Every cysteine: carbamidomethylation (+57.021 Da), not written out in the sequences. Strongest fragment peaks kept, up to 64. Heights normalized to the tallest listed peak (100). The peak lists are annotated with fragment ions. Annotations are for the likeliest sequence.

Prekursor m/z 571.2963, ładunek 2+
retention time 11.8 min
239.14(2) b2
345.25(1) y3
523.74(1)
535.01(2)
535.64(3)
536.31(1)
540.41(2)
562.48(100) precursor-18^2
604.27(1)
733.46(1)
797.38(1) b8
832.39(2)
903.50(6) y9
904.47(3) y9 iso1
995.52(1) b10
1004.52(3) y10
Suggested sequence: HTAVESGDVVK
Probability: 0.99
Modified residues: none
Elemental formula: C48H80N14O18
Precursor mass error: +0.5 ppm
Organism: Schizosaccharomyces pombe
Measured neutral mass: 1140.578 Da
Residues whose order the peaks leave open: A3-D8

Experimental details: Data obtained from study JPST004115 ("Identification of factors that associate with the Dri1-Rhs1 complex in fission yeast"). In terms of species, the sample is from Schizosaccharomyces pombe. Experimental condition: treatment: mock pull-down. enzyme=trypsin. Run on LTQ Orbitrap. Expect fragment mass errors of up to 0.5 m/z.